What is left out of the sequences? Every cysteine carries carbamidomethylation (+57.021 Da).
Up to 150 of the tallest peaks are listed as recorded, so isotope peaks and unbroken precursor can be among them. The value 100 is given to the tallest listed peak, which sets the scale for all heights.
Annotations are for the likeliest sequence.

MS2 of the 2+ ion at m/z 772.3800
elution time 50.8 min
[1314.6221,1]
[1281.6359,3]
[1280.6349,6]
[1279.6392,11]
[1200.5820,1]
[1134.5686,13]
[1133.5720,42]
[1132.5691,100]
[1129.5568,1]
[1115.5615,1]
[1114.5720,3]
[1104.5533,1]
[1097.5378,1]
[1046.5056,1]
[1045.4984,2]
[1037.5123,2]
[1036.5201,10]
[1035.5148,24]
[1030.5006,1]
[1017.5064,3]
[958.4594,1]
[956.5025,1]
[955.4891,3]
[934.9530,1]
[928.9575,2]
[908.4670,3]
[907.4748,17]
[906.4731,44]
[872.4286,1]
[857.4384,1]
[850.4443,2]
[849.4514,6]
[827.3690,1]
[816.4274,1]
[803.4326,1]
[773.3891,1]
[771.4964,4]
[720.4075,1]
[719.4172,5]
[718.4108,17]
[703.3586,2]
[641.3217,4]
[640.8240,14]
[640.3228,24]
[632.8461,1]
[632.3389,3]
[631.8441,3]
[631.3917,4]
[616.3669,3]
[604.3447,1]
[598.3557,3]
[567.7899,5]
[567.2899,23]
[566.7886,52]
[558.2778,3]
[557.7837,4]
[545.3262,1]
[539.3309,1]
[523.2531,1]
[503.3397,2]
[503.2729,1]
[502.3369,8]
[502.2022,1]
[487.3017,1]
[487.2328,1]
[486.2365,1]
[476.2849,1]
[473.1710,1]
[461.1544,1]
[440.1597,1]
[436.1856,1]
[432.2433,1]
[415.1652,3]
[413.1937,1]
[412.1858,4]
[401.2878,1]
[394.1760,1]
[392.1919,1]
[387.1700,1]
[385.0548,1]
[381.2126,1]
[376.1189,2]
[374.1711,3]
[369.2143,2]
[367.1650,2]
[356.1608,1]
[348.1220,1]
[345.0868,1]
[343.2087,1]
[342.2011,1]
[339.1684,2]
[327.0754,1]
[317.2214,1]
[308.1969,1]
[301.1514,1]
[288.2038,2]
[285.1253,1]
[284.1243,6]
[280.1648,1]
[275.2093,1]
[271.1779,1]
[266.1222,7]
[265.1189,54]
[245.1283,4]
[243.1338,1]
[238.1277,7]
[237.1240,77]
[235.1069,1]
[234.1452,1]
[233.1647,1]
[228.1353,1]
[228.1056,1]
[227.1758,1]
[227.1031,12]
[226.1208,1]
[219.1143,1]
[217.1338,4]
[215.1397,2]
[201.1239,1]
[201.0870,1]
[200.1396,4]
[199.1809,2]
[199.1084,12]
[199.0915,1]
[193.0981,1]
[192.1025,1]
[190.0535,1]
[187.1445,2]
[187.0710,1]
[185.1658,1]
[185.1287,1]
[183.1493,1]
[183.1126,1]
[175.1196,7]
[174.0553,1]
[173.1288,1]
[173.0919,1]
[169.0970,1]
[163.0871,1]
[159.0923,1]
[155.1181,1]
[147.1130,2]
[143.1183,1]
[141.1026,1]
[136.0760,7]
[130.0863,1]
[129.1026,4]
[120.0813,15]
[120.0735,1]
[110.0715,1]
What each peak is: 175.12 -> y1 +R, 288.20 -> y2 +I, 401.29 -> y3 +L, 502.34 -> y4 +T, 718.41 -> y6 +SE, 849.45 -> y7 +M, 906.47 -> y8 +G, 1035.51 -> y9 +E, 1132.57 -> y10 +P, 566.79 -> y10^2, 1279.64 -> y11 +F, 640.32 -> y11^2, 265.12 -> b2 +TY, 412.19 -> b3 +F, 271.18 -> y2-17, 1017.51 -> y9-18, 557.78 -> y10-18^2, 558.28 -> y10-17^2, 394.18 -> b3-18, 237.12 -> a2, 187.07 -> EG internal, 187.14 -> TL-28 internal, 199.11 -> PE-28 internal, 199.18 -> LI-28 internal, 215.14 -> TL internal, 217.13 -> FP-28 internal, 227.10 -> PE internal, 227.18 -> LI internal, 245.13 -> FP internal, 284.12 -> PEG internal, 348.12 -> MSE internal, 356.16 -> FPE-18 internal, 374.17 -> FPE internal, 415.17 -> PEGM internal, 120.08 -> immonium F, 136.08 -> immonium Y, 228.11 -> PE internal+i, 238.13 -> a2+i, 266.12 -> b2+i, 285.13 -> PEG internal+i, 503.34 -> y4+i, 567.29 -> y10^2+i, 567.79 -> y10^2+2i, 640.82 -> y11^2+i, 641.32 -> y11^2+2i, 719.42 -> y6+i, 907.47 -> y8+i, 1036.52 -> y9+i, 1133.57 -> y10+i, 1134.57 -> y10+2i, 1280.63 -> y11+i, 1281.64 -> y11+2i
Proposed peptides:
* TYFPEGMSETLIR: 0.99
Formula: C69H106N16O22S
Calculated monoisotopic mass: 1542.7388 Da
Error: +4.3 ppm
Bond coverage: 10 of 12
Taxon: Homo sapiens
Precursor neutral mass: 1542.745 Da
Residues the ladder does not order: T1-Y2, S8-E9

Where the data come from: Organism of origin: Homo sapiens. The proteins underwent trypsin digestion. Fragmented using HCD.